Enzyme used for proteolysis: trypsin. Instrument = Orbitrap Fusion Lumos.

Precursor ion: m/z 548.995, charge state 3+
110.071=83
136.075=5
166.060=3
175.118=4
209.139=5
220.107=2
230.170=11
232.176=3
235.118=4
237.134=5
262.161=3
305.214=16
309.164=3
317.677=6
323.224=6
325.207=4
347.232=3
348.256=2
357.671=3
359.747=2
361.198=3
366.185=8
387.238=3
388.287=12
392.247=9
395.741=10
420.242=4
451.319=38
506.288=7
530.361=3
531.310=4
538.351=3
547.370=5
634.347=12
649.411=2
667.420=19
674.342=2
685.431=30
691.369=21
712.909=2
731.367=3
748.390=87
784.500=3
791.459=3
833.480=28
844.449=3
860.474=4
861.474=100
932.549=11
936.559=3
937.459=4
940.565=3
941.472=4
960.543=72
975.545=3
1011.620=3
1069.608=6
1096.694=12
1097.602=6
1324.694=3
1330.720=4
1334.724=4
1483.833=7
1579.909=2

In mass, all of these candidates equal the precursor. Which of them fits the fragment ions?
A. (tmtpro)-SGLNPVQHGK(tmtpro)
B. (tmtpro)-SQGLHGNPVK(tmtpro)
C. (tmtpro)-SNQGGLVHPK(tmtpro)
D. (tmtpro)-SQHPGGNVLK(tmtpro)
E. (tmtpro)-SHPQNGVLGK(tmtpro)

C, that is, (tmtpro)-SNQGGLVHPK(tmtpro). Matches among the b and y ions: 3 for A, 2 for B, 12 for C, 2 for D and 2 for E.

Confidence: 99%
Annotation:
110.07 → imm H
209.14 → int(VH-CO)
235.12 → int(HP)
237.13 → int(VH)
305.21 → intact tag
392.25 → b1+
451.32 → y1+
506.29 → b2+
530.36 → y2-H2O+
634.35 → b3+
667.42 → y3-H2O+
674.34 → b4-NH3+
685.43 → y3+
691.37 → b4+
731.37 → b5-NH3+
748.39 → b5+
784.50 → y4+
833.48 → a6+
844.45 → b6-NH3+
861.47 → b6+
932.55 → a7+
960.54 → b7+
1011.62 → y7+
1069.61 → a8+
1097.60 → b8+